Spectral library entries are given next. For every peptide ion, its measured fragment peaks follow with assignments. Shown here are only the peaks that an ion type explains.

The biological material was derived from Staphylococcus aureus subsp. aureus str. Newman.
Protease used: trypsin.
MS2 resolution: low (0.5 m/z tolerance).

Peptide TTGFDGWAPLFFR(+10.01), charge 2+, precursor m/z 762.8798
332.19 , 82 "y2"
379.18 , 33 "a4"
479.31 , 68 "y3"
504.22 , 76 "b5-H2O"
522.30 , 119 "b5"
661.79 , 51 "y11++"
689.43 , 999 "y5"
690.59 , 49 "y5 iso1"
742.41 , 268 "y6-H2O"
747.29 , 196 "b7-H2O"
753.85 , 65 "parent-H2O++"
808.31 , 59 "a8"
818.37 , 225 "b8-H2O"
819.31 , 30 "b8-H2O iso1"
836.32 , 185 "b8"
946.47 , 264 "y7"
1003.59 , 509 "y8"
1004.76 , 47 "y8 iso1"
1046.58 , 39 "b10"
1118.54 , 333 "y9"
1175.51 , 35 "b11-H2O"
1193.55 , 48 "b11"
1322.67 , 162 "y11"
1340.70 , 47 "b12"
Conf.: high, 99%

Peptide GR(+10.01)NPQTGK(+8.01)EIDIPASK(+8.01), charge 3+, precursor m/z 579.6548
242.13 , 71 "y2"
338.13 , 110 "b3"
410.25 , 391 "y4"
484.88 , 286 "b9-H2O++"
493.68 , 435 "b9++"
523.35 , 546 "y5"
541.31 , 147 "b10-H2O++"
550.14 , 209 "b10++"
563.31 , 274 "b5"
599.01 , 146 "b11-H2O++"
607.83 , 999 "b11++"
638.43 , 248 "y6"
646.22 , 75 "b6-H2O"
655.60 , 98 "b12-H2O++"
664.30 , 747 "b6 or b12++"
721.41 , 268 "b7"
739.39 , 87 "b14-H2O++"
748.37 , 123 "b14++ or y14-H2O++"
751.48 , 327 "y7"
752.46 , 72 "y7 iso1"
792.10 , 122 "b15++"
857.48 , 138 "b8"
880.44 , 325 "y8"
881.51 , 104 "y8 iso1"
Conf.: high, 99%

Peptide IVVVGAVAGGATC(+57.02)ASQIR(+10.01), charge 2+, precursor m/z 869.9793
426.39 , 263 "y3"
513.37 , 202 "y4"
542.33 , 475 "y11-H2O++"
584.37 , 203 "y5"
638.44 , 583 "b7"
709.56 , 336 "b8"
845.48 , 496 "y7"
861.21 , 327 "parent-H2O++"
894.52 , 219 "b11"
916.46 , 282 "y8"
973.54 , 438 "y9"
1030.55 , 999 "y10"
1031.61 , 442 "y10 iso1"
1101.60 , 579 "y11"
Conf.: high, 99%

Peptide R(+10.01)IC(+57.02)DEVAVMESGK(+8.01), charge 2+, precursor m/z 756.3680
299.10 , 330 "y3"
410.27 , 157 "y4-H2O"
428.22 , 116 "y4"
555.26 , 662 "b4"
559.26 , 479 "y5"
658.34 , 201 "y6"
684.26 , 225 "b5"
729.51 , 200 "y7"
747.17 , 990 "parent-H2O++"
783.27 , 192 "b6"
854.43 , 525 "b7"
855.48 , 127 "b7 iso1"
925.50 , 246 "a8"
953.49 , 999 "b8"
954.49 , 264 "b8 iso1"
957.48 , 527 "y9"
1084.54 , 477 "b9"
1085.56 , 225 "b9 iso1"
1213.63 , 771 "b10"
1214.64 , 302 "b10 iso1"
1300.60 , 322 "b11"
1301.56 , 168 "b11 iso1"
1357.66 , 234 "b12"
Conf.: high, 99%